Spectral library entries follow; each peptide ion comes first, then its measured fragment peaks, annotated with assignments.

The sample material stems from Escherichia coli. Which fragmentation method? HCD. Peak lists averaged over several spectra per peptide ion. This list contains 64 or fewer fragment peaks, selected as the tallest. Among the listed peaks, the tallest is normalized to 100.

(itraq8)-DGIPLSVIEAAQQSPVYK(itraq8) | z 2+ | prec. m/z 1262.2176
110.072 / 5%
139.088 / 10%
141.094 / 9%
141.103 / 4%
143.101 / 14%
143.111 / 5%
145.101 / 14%
145.112 / 8%
147.109 / 12%
149.117 / 7%
163.099 / 2%
163.112 / 6%
166.103 / 6%
197.130 / 5% = internal PV
201.184 / 32%
203.185 / 7%
205.192 / 11%
219.195 / 23%
221.195 / 6%
223.202 / 9%
280.167 / 5% = internal PLS-H2O
298.179 / 5% = internal PLS
305.212 / 14% = intact tag
322.237 / 5%
379.237 / 6%
397.245 / 5% = internal PLSV
419.248 / 5%
420.240 / 60% = b1
449.265 / 3% = a2
451.319 / 41% = y1
476.262 / 4%
477.262 / 75% = b2
562.264 / 2%
562.351 / 61% = a3
589.343 / 5%
590.346 / 100% = b3
590.442 / 3%
614.384 / 22% = y2
781.451 / 2%
800.484 / 12% = b5
810.505 / 31% = y4
869.499 / 4% = b6-H2O
887.512 / 7% = b6
897.535 / 14% = y5
968.561 / 6% = b7-H2O
986.588 / 11% = b7
1025.594 / 4% = y6
1099.663 / 7% = b8
1136.619 / 5% = y7-NH3
1153.628 / 5% = y7
1224.686 / 6% = y8
1229.692 / 5%
1295.721 / 6% = y9
1299.726 / 5% = b10
1300.755 / 5%
1370.767 / 5% = b11
1424.750 / 3% = y10
1425.758 / 5%
1537.837 / 4% = y11
1934.108 / 10% = y15
1935.099 / 14% = y15 isotope
1936.042 / 6%
2219.162 / 2%
2220.183 / 6%
Probability: 99%

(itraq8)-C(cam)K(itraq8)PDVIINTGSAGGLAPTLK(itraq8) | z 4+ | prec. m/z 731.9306
110.072 / 72%
129.067 / 7% = internal AG
136.077 / 31%
139.088 / 14%
141.094 / 12%
141.103 / 15%
143.101 / 21%
145.101 / 24%
145.111 / 15%
147.109 / 20%
149.118 / 14%
161.112 / 8%
163.099 / 9%
163.112 / 16%
165.119 / 12%
166.103 / 17%
171.114 / 25% = internal GL
175.120 / 12%
181.098 / 14% = internal PT-H2O
199.109 / 19% = internal PT
201.184 / 55%
203.185 / 17%
205.192 / 22%
209.105 / 7%
216.099 / 7% = internal NT
219.195 / 54%
221.195 / 16%
223.202 / 19%
228.136 / 9% = internal IN
259.094 / 7%
305.211 / 24% = intact tag
323.222 / 21%
381.756 / 45% = y4++
417.276 / 7% = y5++
440.282 / 13% = internal VIIN
449.275 / 17% = b2++
451.318 / 73% = y1
465.246 / 9% = b1
555.316 / 46% = b4++
564.403 / 36% = y2
575.346 / 7%
604.852 / 45% = b5++
647.393 / 9%
661.394 / 66% = b6++
665.454 / 22% = y3
675.441 / 9%
717.934 / 37% = b7++
733.879 / 30%
762.505 / 100% = y4
774.958 / 33% = b8++
825.482 / 9% = b9++
833.543 / 16% = y5
853.993 / 13% = b10++
888.505 / 19% = b11-H2O++
897.521 / 20%
898.010 / 14%
924.015 / 7% = b12-H2O++
933.026 / 7% = b12++
961.538 / 12% = b13++
962.038 / 16% = b13++ isotope
981.542 / 8% = b14-NH3++
990.049 / 34% = b14++
1109.623 / 7% = b4
1162.545 / 9%
Probability: 99%

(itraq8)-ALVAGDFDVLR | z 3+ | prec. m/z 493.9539
101.072 / 3%
103.072 / 7%
110.072 / 9%
127.051 / 1%
129.067 / 3%
136.077 / 2%
139.088 / 2%
143.119 / 2%
147.109 / 3%
150.080 / 15%
153.109 / 7%
158.094 / 2% = y1-NH3
160.089 / 2%
162.095 / 4%
163.099 / 47%
163.112 / 15%
165.118 / 5%
166.103 / 17%
169.134 / 2%
175.120 / 17% = y1
180.119 / 3%
181.123 / 100%
189.091 / 9%
201.183 / 7%
207.102 / 4%
219.194 / 2%
244.094 / 2% = internal AGD
252.145 / 5%
263.104 / 4%
271.178 / 3% = y2-NH3
283.188 / 3%
288.168 / 10%
288.203 / 2% = y2
305.211 / 4% = intact tag
369.207 / 16%
376.249 / 51% = b1
387.220 / 10%
387.274 / 15% = y3
435.155 / 2% = internal GDFD
451.317 / 2%
461.339 / 5% = a2
489.333 / 41% = b2
502.300 / 8% = y4
588.401 / 10% = b3
605.267 / 2%
649.372 / 12% = y5
764.394 / 2% = y6
821.427 / 11% = y7
892.460 / 14% = y8
Probability: 99%

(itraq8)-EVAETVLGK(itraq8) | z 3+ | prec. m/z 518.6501
102.056 / 40% = immonium E
104.054 / 13%
110.072 / 53%
127.088 / 26%
129.104 / 17%
130.066 / 14%
136.077 / 23%
139.088 / 21%
141.094 / 16%
141.104 / 18%
143.101 / 30%
145.101 / 31%
145.111 / 16%
147.109 / 29%
149.118 / 25%
153.110 / 29%
155.083 / 22%
157.098 / 12%
158.094 / 13%
159.093 / 79%
161.112 / 12%
162.095 / 29%
163.112 / 21%
165.119 / 14%
166.103 / 42%
167.057 / 38%
173.130 / 12%
175.120 / 69%
195.078 / 13%
201.184 / 89%
203.185 / 28%
205.192 / 30%
213.089 / 19%
219.195 / 70%
221.195 / 20%
223.202 / 25%
249.054 / 21%
255.089 / 16%
259.095 / 45%
284.126 / 17%
299.064 / 87%
305.211 / 37% = intact tag
323.224 / 24%
344.979 / 20%
362.234 / 18%
406.261 / 12% = a1
418.296 / 20%
419.254 / 15%
420.241 / 23%
434.255 / 73% = b1
440.281 / 20%
451.319 / 53% = y1
486.285 / 13%
508.342 / 100% = y2
521.289 / 16%
533.325 / 62% = b2
583.342 / 18%
604.362 / 46% = b3
621.427 / 44% = y3
731.421 / 12%
733.404 / 44% = b4
749.439 / 12%
816.443 / 53% = b5-H2O
834.455 / 33% = b5
Probability: 99%